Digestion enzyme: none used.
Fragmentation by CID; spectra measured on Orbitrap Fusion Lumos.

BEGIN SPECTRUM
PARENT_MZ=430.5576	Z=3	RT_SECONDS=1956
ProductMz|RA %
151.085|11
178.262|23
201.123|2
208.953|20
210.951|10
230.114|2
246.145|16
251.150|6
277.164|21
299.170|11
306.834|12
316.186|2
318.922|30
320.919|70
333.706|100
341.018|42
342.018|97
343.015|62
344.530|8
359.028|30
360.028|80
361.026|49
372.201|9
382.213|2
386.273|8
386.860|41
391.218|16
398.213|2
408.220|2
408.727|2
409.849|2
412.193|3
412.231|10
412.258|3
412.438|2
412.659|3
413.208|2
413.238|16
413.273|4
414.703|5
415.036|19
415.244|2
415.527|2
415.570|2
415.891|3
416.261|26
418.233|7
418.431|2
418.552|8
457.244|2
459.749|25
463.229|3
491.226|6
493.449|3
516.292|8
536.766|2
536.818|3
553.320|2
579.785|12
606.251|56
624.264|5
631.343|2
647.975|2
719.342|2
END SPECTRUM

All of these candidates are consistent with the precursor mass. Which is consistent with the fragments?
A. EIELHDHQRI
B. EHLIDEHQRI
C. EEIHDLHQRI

Answer: C, EEIHDLHQRI.

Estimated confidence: confident, 99%
Peak annotations:
ion	m/z
y3+	416.261
y4+	553.320
y4++	277.164
y5++	333.706
y6++	391.218
y7++	459.749
y7+++	306.834
y8++	516.292
y8+++	344.530
b5+	624.264
b9++	579.785
y6-H2O++	382.213
b4-H2O+	491.226
b5-H2O+	606.251
b6-H2O+	719.342